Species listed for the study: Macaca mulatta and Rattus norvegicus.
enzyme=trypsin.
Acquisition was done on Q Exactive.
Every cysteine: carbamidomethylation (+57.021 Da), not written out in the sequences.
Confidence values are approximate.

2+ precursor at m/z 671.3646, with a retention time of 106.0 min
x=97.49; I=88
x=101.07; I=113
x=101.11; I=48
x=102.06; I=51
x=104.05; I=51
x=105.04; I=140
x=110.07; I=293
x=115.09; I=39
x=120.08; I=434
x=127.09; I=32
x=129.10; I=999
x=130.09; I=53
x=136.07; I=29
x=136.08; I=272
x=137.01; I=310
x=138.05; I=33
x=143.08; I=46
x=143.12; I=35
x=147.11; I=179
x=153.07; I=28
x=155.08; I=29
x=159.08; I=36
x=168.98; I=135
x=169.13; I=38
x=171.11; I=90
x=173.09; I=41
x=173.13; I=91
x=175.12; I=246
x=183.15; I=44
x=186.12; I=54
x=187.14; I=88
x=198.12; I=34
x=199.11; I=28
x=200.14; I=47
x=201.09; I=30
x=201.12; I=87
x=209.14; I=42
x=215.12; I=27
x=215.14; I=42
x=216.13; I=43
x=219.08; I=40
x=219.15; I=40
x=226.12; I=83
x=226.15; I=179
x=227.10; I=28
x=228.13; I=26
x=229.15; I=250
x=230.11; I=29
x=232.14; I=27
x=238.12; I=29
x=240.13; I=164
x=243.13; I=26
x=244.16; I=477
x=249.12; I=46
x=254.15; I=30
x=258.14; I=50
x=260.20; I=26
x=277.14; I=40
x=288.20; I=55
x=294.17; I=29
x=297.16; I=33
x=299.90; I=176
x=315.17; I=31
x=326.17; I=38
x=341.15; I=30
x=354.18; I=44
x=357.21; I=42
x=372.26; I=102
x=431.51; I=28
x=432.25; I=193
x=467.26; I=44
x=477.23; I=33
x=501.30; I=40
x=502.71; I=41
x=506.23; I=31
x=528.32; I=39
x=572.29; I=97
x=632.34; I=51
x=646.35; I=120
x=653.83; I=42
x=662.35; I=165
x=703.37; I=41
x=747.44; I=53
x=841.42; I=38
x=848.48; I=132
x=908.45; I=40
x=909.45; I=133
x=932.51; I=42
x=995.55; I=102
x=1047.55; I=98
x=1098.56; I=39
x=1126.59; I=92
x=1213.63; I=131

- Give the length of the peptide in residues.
  Residues: 11.

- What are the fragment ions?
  {"a1": 101.11, "Imm-E": 102.06, "Imm-M": 104.05, "Imm-F": 120.08, "y1-H2O": 129.10, "y1-NH3": 130.09, "y1": 147.11, "b2-H2O": 198.12, "b2-NH3": 199.11, "b2": 216.13, "y2-H2O": 226.15, "y2": 244.16, "internal-VEK": 357.21, "y3": 372.26, "internal-TFVE": 477.23, "y4": 501.30, "precursor-H2O^2": 662.35, "y6": 747.44, "b7": 841.42, "y7": 848.48, "y8": 995.55, "b9": 1098.56, "y9": 1126.59, "y10": 1213.63}

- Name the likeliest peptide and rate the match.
  KSMFTFVEKPK
Probability: 99%
Alternatives: n/a